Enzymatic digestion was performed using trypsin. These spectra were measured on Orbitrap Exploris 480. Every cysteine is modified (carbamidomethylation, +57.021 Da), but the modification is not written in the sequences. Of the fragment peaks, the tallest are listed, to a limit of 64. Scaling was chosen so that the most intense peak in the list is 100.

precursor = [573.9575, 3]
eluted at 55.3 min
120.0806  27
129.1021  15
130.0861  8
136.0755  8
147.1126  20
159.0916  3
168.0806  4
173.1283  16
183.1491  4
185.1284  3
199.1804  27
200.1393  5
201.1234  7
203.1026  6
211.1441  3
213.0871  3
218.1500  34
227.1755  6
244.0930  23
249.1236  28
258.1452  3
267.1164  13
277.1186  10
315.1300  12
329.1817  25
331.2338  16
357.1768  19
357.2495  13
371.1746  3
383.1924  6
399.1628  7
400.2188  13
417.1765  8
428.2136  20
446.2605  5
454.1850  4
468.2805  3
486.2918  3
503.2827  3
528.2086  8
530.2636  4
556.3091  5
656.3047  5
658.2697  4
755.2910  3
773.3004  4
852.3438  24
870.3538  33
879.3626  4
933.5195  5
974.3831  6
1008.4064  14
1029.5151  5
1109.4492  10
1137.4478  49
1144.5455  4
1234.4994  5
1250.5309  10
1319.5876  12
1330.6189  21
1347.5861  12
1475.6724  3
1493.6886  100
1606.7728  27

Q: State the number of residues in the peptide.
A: A total of 13 residues.

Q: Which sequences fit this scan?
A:
1. IIYWDREEEEPIK - 99%

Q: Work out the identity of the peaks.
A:
| m/z | ion |
|---|---|
| 129.1021 | y1-H2O |
| 130.0861 | y1-NH3 |
| 136.0755 | imm(Y) |
| 147.1126 | y1 |
| 159.0916 | imm(W) |
| 199.1804 | a2 |
| 227.1755 | b2 |
| 357.2495 | y3 |
| 468.2805 | y4-H2O |
| 486.2918 | y4 |
| 1029.5151 | y8 |
| 1144.5455 | y9 |
| 1330.6189 | y10 |
| 1475.6724 | y11-H2O |
| 1493.6886 | y11 |
| 1606.7728 | y12 |

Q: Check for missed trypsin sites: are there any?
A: Yes: after R6 (1 in all).